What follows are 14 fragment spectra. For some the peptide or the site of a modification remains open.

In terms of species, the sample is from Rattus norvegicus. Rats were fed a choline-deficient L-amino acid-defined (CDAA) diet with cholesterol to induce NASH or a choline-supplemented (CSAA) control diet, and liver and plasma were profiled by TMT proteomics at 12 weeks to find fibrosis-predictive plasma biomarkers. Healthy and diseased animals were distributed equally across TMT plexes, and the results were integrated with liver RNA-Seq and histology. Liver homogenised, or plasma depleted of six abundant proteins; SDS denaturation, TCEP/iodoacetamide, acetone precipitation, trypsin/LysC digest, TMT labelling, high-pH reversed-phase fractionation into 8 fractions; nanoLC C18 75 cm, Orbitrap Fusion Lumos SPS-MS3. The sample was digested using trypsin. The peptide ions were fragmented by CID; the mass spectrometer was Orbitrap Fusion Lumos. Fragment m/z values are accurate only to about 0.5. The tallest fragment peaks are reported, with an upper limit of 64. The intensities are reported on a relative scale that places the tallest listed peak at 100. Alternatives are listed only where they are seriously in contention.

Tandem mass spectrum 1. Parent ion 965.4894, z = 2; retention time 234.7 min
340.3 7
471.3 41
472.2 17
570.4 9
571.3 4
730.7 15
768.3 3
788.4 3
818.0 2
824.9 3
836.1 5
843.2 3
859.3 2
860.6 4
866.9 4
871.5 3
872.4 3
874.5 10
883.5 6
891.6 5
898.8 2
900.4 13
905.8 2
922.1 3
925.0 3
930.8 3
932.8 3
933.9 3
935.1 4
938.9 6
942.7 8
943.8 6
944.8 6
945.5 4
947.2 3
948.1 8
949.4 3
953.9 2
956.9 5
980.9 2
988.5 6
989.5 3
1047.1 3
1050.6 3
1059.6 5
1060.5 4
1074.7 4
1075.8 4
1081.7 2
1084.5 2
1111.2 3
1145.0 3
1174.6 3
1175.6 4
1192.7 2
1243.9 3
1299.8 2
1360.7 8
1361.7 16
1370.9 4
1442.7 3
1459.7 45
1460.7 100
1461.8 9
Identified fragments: 471.3 [y4], 570.4 [y5], 871.5 [y7], 788.4 [b6], 988.5 [b8], 1059.6 [b9], 1174.6 [b10], 1360.7 [b11], 1459.7 [b12], 1442.7 [b12-17], 571.3 [y5 iso1], 989.5 [b8 iso1], 1060.5 [b9 iso1]
Likeliest peptide: (tmt)-QNSGATAEADWVPLEL
Assignment confidence: very high
Modifications: a TMT 6/10/11-plex tag on the N-terminus | Monoisotopic mass: 1928.9683 Da | Termini: one end was not made by the enzyme

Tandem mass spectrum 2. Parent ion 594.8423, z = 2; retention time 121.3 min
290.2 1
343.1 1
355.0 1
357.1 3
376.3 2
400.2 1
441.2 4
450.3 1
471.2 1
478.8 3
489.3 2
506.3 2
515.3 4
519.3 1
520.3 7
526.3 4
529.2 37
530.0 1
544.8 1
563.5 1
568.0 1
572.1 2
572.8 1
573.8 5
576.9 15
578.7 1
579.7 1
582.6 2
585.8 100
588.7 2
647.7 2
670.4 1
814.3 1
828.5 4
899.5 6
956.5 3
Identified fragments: 828.5 [b7], 899.5 [b8], 956.5 [b9], 585.8 [parent-18^2]
Likeliest peptide: (tmt)-AVAQAGTAGTL
Assignment confidence: high
Modifications: a TMT 6/10/11-plex tag on the N-terminus | Monoisotopic mass: 1187.6713 Da | Organism: Rattus norvegicus | Termini: one end was not made by the enzyme

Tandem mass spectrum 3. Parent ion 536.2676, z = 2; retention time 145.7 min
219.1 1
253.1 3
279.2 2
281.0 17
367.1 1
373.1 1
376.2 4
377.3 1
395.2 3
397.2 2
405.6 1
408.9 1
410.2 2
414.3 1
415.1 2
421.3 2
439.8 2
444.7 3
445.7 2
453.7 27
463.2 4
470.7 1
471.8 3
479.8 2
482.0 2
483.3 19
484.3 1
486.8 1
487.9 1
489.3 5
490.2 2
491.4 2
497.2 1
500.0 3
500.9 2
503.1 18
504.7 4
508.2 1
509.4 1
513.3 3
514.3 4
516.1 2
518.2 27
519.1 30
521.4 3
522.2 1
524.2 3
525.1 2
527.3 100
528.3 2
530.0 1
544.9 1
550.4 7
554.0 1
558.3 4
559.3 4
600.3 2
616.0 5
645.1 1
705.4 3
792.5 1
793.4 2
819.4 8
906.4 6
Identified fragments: 253.1 [y2], 514.3 [y4], 558.3 [b3], 705.4 [b4], 819.4 [b5], 906.4 [b6], 527.3 [parent-18^2]
Likeliest peptide: (tmt)-EAQFNSF
Assignment confidence: low

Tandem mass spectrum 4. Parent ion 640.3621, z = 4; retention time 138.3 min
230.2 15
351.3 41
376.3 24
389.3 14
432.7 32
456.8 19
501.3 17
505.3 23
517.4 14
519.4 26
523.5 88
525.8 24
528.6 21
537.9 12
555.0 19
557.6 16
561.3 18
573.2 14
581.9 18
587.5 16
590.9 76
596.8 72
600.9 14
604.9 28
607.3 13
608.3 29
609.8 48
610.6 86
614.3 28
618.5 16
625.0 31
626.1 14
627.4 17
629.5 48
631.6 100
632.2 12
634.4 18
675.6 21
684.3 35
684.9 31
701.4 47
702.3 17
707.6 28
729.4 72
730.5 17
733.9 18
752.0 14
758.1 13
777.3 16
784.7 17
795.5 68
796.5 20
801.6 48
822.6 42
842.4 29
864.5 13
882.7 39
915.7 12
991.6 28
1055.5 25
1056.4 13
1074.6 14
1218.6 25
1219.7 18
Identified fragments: 389.3 [y3], 561.3 [y5], 795.5 [y7], 627.4 [y9^2], 684.3 [y10^2], 456.8 [y10^3], 733.9 [y11^2], 784.7 [y12^2], 523.5 [y12^3], 842.4 [y13^2], 915.7 [y14^2], 501.3 [b3], 614.3 [b4], 729.4 [b5], 991.6 [b7], 596.8 [b9^2], 882.7 [b12^2], 777.3 [y7-18], 1074.6 [b8-18], 587.5 [b9-18^2], 758.1 [b17^3 or y18^3], 730.5 [b5 iso1], 796.5 [y7 iso1]
Likeliest peptide: (tmt)-GITIDFDTVNK(tmt)TPHTATLR
Assignment confidence: very high
Modifications: a TMT 6/10/11-plex tag on the N-terminus and a TMT 6/10/11-plex tag on K11 | Monoisotopic mass: 2557.4270 Da | Organism: Rattus norvegicus | Termini: one end was not made by the enzyme

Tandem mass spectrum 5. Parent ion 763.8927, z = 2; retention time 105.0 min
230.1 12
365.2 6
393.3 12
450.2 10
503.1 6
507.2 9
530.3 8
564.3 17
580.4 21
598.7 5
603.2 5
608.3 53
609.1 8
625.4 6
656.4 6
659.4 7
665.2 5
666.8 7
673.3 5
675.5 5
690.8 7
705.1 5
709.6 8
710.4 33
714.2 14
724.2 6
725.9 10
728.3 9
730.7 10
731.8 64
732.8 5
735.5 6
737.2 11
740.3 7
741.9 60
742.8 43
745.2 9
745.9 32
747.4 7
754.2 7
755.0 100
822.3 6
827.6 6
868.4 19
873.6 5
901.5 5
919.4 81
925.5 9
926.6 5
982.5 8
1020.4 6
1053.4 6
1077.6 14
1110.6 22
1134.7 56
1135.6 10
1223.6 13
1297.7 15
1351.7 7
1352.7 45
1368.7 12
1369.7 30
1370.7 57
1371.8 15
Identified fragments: 659.4 [y6], 822.3 [y7], 919.4 [y8], 1020.4 [y9], 1077.6 [y10], 1134.7 [y11], 393.3 [b1], 450.2 [b2], 507.2 [b3], 608.3 [b4], 868.4 [b6], 925.5 [b7], 982.5 [b8], 1110.6 [b9], 1223.6 [b10], 1352.7 [b11], 901.5 [y8-18], 530.3 [y10-18^2], 365.2 [a1], 580.4 [a4], 755.0 [parent-18^2], 926.6 [b7 iso1], 1135.6 [y11 iso1]
Likeliest peptide: (tmt)-YGGTPYGGQIER
Assignment confidence: very high
Modifications: a TMT 6/10/11-plex tag on the N-terminus | Monoisotopic mass: 1525.7728 Da | Termini: one end was not made by the enzyme

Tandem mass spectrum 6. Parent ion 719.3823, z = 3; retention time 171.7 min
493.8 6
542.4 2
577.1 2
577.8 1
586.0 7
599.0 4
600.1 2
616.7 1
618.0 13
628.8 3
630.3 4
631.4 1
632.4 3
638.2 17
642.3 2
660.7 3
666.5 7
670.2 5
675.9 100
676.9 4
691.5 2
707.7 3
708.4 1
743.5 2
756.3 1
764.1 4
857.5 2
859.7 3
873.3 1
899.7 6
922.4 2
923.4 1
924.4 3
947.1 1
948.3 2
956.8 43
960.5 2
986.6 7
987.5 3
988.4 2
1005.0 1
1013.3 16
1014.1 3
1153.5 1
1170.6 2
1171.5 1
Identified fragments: 586.0 [y10^2], 743.5 [b5], 986.6 [b7], 542.4 [b8^2], 599.0 [b9^2], 899.7 [b14^2], 956.8 [b15^2], 1013.3 [b16^2], 987.5 [b7 iso1]
Likeliest peptide: (tmt)-AVTELNEPLSNEDRNLL
Assignment confidence: very high
Modifications: a TMT 6/10/11-plex tag on the N-terminus | Monoisotopic mass: 2155.1324 Da | Organism: Rattus norvegicus | Termini: one end was not made by the enzyme

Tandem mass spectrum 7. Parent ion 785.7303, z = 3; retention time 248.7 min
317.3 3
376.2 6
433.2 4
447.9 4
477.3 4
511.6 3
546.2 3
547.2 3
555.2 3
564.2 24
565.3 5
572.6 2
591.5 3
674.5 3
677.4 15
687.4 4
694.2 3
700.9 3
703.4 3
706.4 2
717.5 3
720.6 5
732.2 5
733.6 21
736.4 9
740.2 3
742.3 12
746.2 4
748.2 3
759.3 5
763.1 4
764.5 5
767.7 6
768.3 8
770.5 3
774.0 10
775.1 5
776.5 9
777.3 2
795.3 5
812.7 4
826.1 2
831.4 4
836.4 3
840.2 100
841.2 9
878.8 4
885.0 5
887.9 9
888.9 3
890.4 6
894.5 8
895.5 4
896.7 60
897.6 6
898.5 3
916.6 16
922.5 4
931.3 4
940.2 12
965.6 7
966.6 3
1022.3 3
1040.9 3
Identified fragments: 477.3 [y4], 564.2 [y5], 677.4 [y6], 776.5 [y7], 890.4 [y8], 591.5 [b3], 894.5 [b6], 965.6 [b7], 733.6 [b12^2], 840.2 [b14^2], 896.7 [b15^2], 940.2 [b16^2], 565.3 [y5 iso1], 895.5 [b6 iso1], 966.6 [b7 iso1]
Likeliest peptide: (tmt)-DVFGFVAGSDQLNVISC(cam)QGL
Assignment confidence: high
Modifications: a TMT 6/10/11-plex tag on the N-terminus and carbamidomethylation on C17 | Monoisotopic mass: 2354.1779 Da | Termini: one end was not made by the enzyme

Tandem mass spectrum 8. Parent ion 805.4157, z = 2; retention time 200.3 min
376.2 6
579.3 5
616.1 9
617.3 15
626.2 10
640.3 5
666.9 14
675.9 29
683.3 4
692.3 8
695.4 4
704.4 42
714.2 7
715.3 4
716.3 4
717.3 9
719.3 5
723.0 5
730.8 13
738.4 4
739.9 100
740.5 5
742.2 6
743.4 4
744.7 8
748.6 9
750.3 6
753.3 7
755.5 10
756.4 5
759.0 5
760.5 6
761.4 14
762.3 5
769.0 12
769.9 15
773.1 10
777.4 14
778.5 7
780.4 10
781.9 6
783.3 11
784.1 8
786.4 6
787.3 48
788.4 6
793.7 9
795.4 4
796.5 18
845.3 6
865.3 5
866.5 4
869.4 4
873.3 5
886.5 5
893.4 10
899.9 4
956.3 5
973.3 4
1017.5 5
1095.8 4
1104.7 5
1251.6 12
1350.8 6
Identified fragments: 893.4 [y10], 616.1 [b4], 717.3 [b5], 845.3 [b7], 1017.5 [b9], 1104.7 [b10], 1251.6 [b11], 1350.8 [b12], 796.5 [parent-18^2]
Likeliest peptide: (tmt)-AVDTTGAGDSFVGAL
Assignment confidence: high
Modifications: a TMT 6/10/11-plex tag on the N-terminus | Monoisotopic mass: 1608.8198 Da | Organism: Rattus norvegicus | Termini: one end was not made by the enzyme

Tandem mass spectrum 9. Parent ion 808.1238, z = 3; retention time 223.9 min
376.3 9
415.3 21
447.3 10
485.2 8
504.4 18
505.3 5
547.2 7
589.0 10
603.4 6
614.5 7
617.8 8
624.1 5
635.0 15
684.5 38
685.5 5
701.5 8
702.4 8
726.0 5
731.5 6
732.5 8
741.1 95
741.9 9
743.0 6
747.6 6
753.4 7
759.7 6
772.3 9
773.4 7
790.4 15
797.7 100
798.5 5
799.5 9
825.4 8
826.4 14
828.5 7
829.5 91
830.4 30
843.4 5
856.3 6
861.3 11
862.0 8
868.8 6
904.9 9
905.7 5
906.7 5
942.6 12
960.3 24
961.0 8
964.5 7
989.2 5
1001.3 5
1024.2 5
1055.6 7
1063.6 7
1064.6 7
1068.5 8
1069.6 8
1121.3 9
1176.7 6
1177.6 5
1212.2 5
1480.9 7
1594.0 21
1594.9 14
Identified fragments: 376.3 [y1], 447.3 [y2], 504.4 [y3], 603.4 [y4], 732.5 [y5], 829.5 [y6], 415.3 [y6^2], 942.6 [y7], 1055.6 [y8], 635.0 [b9^2], 684.5 [b10^2], 1480.9 [b11], 741.1 [b11^2], 1594.0 [b12], 797.7 [b12^2], 960.3 [b15^2], 726.0 [y12-18^2], 505.3 [y3 iso1], 830.4 [y6 iso1], 1594.9 [b12 iso1]
Likeliest peptide: (tmt)-FYVVTDGQEVLLPEVGAK(tmt)
Assignment confidence: very high
Modifications: a TMT 6/10/11-plex tag on the N-terminus and a TMT 6/10/11-plex tag on K18 | Monoisotopic mass: 2421.3561 Da | Organism: Rattus norvegicus | Termini: one end was not made by the enzyme

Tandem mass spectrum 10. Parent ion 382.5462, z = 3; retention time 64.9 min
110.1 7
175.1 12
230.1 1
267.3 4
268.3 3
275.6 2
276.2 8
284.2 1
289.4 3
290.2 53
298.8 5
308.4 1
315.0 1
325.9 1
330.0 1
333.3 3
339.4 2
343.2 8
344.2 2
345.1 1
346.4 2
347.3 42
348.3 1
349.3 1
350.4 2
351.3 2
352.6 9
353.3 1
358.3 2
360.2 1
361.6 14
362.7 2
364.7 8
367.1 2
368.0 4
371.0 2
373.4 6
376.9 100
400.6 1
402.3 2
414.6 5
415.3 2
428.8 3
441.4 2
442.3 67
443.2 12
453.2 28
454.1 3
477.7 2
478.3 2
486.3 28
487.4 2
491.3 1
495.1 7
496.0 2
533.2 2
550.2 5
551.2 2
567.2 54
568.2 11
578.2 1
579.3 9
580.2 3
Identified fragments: 175.1 [y1], 453.2 [y3], 567.2 [y4], 352.6 [y5^2], 343.2 [b1], 442.3 [b2], 579.3 [b3], 347.3 [b4^2], 428.8 [b5^2], 486.3 [b6^2], 290.2 [y2 or b3^2], 376.9 [parent-18^3], 110.1 [imm(H)], 443.2 [b2 iso1], 454.1 [y3 iso1], 568.2 [y4 iso1], 580.2 [b3 iso1]
Likeliest peptide: (tmt)-IVHNYDR
Assignment confidence: very high
Modifications: a TMT 6/10/11-plex tag on the N-terminus | Monoisotopic mass: 1144.6192 Da | Organism: Rattus norvegicus | Termini: one end was not made by the enzyme

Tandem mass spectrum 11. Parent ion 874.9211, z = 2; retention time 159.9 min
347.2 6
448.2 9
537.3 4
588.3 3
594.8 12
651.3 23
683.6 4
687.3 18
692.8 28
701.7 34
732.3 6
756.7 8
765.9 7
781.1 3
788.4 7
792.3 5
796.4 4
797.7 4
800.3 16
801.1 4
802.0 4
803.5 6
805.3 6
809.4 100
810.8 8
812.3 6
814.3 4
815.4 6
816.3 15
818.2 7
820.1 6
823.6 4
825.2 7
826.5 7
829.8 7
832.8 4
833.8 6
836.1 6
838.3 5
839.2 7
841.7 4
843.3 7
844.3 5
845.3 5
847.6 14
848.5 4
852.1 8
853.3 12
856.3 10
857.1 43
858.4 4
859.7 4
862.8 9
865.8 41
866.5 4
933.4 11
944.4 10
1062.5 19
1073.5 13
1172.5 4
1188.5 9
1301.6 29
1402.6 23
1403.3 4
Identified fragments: 347.2 [y3], 448.2 [y4], 805.3 [y7], 933.4 [y8], 1062.5 [y9], 588.3 [b3], 687.3 [b4], 816.3 [b5], 944.4 [b6], 1073.5 [b7], 1188.5 [b8], 1301.6 [b9], 1402.6 [b10], 865.8 [parent-18^2]
Likeliest peptide: (tmt)-DNEVEQEDLTQSL
Assignment confidence: very high
Modifications: a TMT 6/10/11-plex tag on the N-terminus | Monoisotopic mass: 1747.8315 Da | Organism: Rattus norvegicus | Termini: one end was not made by the enzyme

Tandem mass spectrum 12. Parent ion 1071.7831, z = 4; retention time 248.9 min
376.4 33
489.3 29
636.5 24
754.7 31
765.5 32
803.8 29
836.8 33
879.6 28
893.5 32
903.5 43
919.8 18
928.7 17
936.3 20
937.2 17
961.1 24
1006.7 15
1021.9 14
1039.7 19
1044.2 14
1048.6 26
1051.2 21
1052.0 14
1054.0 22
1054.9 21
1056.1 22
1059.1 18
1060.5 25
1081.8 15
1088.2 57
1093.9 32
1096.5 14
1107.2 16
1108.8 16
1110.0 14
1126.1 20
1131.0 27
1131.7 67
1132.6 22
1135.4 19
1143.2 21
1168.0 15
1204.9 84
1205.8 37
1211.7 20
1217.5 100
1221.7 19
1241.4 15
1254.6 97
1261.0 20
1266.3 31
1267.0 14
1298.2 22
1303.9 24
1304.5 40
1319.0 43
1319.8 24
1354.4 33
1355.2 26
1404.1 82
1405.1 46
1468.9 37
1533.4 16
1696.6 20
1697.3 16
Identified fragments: 376.4 [y1], 489.3 [y2], 636.5 [y3], 765.5 [y4], 893.5 [y5], 1006.7 [y6], 1221.7 [y8], 928.7 [b15^2], 1131.0 [b18^2], 1204.9 [b19^2], 1319.0 [b21^2], 1354.4 [b22^2], 1404.1 [b23^2], 1696.6 [b28^2]
Likeliest peptide: (tmt)-ATPPQIVN(deam)GDHYC(cam)GDYELFVEAVEQNTLQEFLK(tmt)
Assignment confidence: moderate

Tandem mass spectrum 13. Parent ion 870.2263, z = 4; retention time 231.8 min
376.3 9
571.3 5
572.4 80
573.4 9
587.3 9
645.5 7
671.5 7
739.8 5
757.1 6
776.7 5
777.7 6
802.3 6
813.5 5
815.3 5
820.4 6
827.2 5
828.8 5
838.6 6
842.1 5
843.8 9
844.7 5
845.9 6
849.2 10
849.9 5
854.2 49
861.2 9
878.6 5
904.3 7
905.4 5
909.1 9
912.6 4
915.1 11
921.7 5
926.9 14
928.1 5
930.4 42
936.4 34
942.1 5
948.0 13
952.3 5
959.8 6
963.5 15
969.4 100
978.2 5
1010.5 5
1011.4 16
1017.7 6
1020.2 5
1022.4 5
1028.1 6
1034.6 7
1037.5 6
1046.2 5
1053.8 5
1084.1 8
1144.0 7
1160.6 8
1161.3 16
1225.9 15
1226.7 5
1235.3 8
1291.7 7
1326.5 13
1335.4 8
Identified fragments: 376.3 [y1], 572.4 [y3], 671.5 [y4], 963.5 [y15^2], 1020.2 [y16^2], 909.1 [y22^3], 1084.1 [b17^2], 1235.3 [b20^2], 1291.7 [b21^2], 1335.4 [b22^2], 936.4 [b23^3], 969.4 [b24^3], 878.6 [y6-17], 1326.5 [b22-18^2], 1011.4 [y16-18^2 or y16-17^2], 573.4 [y3 iso1]
Likeliest peptide: (tmt)-LVPVDQIVTLMLDHM(ox)TDTSNISHVPVK(tmt) via the M+1 peak
Assignment confidence: moderate

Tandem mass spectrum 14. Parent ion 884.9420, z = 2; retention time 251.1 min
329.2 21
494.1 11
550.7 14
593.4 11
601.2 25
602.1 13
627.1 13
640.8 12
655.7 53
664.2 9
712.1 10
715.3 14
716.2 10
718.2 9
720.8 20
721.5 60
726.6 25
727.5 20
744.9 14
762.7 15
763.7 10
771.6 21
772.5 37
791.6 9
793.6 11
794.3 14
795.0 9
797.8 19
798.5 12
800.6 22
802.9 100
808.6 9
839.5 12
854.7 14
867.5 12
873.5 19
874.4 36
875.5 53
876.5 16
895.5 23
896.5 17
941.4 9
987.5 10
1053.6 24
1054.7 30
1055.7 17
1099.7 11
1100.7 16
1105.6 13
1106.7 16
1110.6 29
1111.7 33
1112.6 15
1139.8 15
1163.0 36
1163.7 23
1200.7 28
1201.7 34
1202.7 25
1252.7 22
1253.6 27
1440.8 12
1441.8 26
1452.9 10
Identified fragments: 329.2 [y2], 664.2 [y5], 874.4 [y7], 593.4 [b3], 721.5 [b4], 808.6 [b5], 895.5 [b6], 1105.6 [b8], 1252.7 [b9], 1440.8 [b11], 867.5 [a6], 875.5 [parent-18^2]
Likeliest peptide: (tmt)-SLYQSSPLFGMYF
Assignment confidence: low
Alternative assignments: (tmt)-SIYQSSPLFGMYF (low)